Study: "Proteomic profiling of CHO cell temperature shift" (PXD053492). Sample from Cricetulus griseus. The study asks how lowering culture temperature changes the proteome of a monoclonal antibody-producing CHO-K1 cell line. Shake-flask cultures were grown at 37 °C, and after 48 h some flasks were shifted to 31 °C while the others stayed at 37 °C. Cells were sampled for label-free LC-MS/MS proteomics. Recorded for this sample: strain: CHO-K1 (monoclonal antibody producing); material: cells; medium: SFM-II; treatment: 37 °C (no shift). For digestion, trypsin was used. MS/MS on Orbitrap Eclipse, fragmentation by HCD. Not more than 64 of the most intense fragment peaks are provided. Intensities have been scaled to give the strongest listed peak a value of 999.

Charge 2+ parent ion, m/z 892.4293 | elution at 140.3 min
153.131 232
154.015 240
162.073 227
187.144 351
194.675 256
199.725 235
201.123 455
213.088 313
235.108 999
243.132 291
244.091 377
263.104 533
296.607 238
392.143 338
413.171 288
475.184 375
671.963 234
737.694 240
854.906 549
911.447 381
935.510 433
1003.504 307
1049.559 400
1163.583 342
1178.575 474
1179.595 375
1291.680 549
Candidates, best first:
- DFETLENWM(ox)LQTLK (0.90)
Modifications: oxidation on M9 | Calculated monoisotopic mass: 1782.8498 Da | Error: -3.2 ppm | Intensity explained: 41% | Bonds covered: 6 of 13 | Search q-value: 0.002 | Measured neutral mass: 1782.844 Da | Order not fixed by the main ion series: D1-F2, W8-K14
Peak annotations:
153.131 232 unassigned
154.015 240 unassigned
162.073 227 unassigned
187.144 351 unassigned
194.675 256 unassigned
199.725 235 unassigned
201.123 455 unassigned
213.088 313 unassigned
235.108 999 a2
243.132 291 unassigned
244.091 377 unassigned
263.104 533 b2
296.607 238 unassigned
392.143 338 b3
413.171 288 unassigned
475.184 375 b4-H2O
671.963 234 unassigned
737.694 240 unassigned
854.906 549 unassigned
911.447 381 unassigned
935.510 433 y7
1003.504 307 unassigned
1049.559 400 y8
1163.583 342 unassigned
1178.575 474 y9
1179.595 375 unassigned
1291.680 549 y10